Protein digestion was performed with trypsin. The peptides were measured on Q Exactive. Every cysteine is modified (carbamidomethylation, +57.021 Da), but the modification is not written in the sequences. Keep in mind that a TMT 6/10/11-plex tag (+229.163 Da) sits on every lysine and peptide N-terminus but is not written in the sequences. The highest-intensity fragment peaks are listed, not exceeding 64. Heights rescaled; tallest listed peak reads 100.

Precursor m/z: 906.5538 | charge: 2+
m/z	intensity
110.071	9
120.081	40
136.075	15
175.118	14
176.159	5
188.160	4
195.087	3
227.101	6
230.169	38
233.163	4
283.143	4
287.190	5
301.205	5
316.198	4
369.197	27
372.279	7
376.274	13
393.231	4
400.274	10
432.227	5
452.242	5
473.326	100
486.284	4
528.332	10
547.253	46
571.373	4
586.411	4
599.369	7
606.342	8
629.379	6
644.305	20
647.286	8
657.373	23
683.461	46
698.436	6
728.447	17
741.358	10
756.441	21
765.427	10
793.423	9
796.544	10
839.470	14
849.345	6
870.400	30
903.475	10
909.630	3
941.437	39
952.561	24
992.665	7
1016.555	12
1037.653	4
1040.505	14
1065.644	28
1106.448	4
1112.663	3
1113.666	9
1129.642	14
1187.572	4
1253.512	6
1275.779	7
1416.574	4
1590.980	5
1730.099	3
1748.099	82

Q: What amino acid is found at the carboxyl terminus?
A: That is lysine (K).

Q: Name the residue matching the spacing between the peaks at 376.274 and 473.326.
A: Peak-to-peak difference 97.052; matches proline (P), residue mass 97.053.

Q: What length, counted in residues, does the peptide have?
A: The peptide is 12 residues long.

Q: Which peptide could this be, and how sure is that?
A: GLQEVM[Oxidation]LLPLPK
Posterior probability: 99%
Also possible: -

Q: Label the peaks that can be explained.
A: 473.326 (y2), 683.461 (y4), 230.169 (cleaved tag), 1065.644 (b8-64), 952.561 (b7-64), 657.373 (b4), 756.441 (b5), 728.447 (a5), 1129.642 (b8), 376.274 (y1), 1016.555 (b7), 903.475 (b6), 400.274 (b2), 796.544 (y5), 528.332 (b3), 1275.779 (b10-64), 992.665 (y7-64), 372.279 (a2), 629.379 (a4), 287.190 (b1), 586.411 (y3), 909.630 (y6)